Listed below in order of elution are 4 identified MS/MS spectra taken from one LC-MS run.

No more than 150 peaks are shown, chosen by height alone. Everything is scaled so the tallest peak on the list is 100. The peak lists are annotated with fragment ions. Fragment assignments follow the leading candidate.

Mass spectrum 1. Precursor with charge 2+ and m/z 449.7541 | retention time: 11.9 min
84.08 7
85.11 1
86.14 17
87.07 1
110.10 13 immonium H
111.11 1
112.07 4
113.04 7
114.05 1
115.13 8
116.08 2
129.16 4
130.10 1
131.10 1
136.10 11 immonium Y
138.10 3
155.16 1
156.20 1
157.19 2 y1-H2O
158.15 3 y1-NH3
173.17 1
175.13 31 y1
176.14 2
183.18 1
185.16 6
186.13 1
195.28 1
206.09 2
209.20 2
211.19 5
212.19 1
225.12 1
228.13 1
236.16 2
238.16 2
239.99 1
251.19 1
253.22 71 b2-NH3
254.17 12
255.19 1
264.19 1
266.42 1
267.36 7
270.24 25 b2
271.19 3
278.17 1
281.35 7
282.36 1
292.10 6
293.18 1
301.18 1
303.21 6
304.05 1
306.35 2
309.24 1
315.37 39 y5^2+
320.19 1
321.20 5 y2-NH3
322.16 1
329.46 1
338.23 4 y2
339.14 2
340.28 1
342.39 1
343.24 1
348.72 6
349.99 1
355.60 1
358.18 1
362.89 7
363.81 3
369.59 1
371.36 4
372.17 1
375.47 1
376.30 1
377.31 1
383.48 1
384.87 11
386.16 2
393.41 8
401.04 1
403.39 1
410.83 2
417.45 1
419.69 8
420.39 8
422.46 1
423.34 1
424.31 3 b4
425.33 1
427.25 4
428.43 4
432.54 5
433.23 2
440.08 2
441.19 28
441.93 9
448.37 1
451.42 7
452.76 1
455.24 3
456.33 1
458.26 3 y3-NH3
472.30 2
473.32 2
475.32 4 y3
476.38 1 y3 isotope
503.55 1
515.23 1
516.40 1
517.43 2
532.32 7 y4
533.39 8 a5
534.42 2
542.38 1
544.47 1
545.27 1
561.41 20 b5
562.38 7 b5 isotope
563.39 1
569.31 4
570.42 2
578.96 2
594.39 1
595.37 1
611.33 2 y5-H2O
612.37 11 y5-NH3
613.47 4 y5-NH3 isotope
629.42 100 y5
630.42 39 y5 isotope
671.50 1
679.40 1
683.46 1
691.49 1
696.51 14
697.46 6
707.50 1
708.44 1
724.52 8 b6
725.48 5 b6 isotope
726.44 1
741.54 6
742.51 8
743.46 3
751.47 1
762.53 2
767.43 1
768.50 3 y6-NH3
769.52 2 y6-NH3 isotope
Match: LRPGHYR (confident, 98%)
Calculated monoisotopic mass: 897.4933 Da
Explained intensity: 54%
Species: Toxoplasma gondii
Observed mass: 897.494 Da

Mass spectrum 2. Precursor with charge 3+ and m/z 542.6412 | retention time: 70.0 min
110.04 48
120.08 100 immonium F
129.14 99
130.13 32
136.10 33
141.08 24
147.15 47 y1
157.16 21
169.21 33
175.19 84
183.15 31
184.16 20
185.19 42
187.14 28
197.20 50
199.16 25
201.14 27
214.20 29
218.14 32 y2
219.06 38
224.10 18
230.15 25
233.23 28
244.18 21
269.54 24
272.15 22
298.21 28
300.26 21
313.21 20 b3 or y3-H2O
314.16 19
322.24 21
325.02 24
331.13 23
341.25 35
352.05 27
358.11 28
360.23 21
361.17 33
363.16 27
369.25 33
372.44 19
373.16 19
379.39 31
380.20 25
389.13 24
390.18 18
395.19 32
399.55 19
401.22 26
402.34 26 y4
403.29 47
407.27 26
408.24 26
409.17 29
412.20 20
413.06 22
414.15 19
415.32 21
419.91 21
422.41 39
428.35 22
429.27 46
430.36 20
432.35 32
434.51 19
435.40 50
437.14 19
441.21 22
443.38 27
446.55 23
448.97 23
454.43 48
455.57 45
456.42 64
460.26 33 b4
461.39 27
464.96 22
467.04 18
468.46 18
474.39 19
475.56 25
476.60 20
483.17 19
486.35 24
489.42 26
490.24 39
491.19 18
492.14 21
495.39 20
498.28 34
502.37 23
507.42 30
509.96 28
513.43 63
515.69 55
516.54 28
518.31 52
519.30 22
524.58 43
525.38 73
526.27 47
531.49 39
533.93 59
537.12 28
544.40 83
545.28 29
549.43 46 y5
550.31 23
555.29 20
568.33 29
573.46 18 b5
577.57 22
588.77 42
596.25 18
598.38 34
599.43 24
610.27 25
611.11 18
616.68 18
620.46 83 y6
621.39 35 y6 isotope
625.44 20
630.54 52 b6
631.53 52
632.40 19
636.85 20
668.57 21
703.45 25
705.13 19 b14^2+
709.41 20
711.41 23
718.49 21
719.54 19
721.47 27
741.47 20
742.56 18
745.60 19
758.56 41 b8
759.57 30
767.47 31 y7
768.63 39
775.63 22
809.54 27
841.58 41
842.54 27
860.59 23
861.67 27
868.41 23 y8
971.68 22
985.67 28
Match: KIAFIGAGTM(ox)AFALAK (confident, 99%)
Calculated monoisotopic mass: 1624.9011 Da
Explained intensity: 13%
Species: Toxoplasma gondii
Observed mass: 1624.902 Da

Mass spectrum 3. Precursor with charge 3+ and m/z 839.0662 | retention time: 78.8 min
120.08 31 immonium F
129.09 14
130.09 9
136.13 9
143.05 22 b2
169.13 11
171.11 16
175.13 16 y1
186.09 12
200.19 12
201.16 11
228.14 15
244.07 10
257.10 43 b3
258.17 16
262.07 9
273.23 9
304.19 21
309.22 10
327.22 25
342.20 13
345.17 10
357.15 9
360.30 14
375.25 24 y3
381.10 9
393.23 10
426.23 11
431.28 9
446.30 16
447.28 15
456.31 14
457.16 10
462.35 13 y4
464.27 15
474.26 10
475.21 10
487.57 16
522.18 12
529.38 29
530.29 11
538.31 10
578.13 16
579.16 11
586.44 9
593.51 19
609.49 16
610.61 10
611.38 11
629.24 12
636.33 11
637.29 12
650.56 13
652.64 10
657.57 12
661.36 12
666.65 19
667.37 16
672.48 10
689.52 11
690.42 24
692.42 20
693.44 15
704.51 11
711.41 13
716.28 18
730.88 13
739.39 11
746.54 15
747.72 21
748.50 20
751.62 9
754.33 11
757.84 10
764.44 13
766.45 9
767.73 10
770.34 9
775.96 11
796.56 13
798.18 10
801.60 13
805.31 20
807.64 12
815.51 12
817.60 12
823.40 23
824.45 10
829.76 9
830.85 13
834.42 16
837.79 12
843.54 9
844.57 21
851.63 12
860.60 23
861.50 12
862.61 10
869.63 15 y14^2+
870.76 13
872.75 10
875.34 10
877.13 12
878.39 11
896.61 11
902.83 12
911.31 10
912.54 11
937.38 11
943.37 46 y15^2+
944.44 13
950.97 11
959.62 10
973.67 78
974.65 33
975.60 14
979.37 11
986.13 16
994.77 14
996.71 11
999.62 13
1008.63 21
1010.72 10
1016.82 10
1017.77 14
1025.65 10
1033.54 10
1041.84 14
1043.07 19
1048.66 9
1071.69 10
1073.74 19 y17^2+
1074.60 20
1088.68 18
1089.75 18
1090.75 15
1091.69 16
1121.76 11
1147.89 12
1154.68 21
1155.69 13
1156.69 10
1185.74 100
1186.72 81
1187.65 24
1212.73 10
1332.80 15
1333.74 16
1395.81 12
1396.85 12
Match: AANLNM(ox)FENVQIFM(ox)NHFSTVR (confident, 99%)
Calculated monoisotopic mass: 2514.1784 Da
Explained intensity: 10%
Species: Toxoplasma gondii
Observed mass: 2514.177 Da

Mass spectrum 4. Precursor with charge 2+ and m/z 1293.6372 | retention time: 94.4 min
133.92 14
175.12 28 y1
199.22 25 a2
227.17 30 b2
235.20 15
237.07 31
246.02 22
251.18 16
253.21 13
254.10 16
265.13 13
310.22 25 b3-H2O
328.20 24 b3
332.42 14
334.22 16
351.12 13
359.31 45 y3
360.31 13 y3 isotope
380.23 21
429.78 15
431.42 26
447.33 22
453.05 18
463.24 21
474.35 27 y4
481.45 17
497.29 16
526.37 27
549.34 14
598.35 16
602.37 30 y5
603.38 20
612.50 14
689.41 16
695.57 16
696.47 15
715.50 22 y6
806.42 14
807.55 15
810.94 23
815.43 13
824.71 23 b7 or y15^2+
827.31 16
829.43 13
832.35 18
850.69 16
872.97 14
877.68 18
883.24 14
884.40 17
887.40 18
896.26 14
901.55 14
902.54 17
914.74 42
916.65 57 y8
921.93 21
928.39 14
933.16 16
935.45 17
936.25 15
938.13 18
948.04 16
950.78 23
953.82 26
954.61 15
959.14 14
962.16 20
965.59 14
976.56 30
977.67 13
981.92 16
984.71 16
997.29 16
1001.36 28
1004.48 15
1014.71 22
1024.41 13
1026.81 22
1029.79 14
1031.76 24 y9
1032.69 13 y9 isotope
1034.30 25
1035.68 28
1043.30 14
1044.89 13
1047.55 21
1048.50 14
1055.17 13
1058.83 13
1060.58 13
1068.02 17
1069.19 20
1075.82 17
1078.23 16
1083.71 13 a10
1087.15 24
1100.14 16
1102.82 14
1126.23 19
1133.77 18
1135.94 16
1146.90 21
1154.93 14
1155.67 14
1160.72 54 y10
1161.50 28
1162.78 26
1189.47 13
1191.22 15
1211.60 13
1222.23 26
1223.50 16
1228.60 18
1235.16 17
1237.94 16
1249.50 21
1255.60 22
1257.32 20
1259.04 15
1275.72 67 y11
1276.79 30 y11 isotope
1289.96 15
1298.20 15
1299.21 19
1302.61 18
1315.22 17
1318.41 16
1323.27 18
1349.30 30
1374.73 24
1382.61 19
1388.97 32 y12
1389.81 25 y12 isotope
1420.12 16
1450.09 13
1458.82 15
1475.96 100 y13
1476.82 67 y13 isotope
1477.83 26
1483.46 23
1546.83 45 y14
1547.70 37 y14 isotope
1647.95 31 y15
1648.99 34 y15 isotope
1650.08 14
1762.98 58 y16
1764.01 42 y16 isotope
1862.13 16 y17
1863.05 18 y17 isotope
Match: LLTYSFVDTASLDEDNSLQDIAR (confident, 99%)
Calculated monoisotopic mass: 2585.2497 Da
Explained intensity: 33%
Species: Toxoplasma gondii
Observed mass: 2585.260 Da

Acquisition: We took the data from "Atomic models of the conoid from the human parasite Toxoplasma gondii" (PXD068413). The sample under study is from Toxoplasma gondii. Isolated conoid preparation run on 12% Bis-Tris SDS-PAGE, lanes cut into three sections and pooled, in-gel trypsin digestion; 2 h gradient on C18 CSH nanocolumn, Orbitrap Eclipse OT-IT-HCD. Proteolysis was carried out with trypsin. The spectra were recorded on Orbitrap Eclipse. Expect fragment mass errors of up to 0.5 m/z.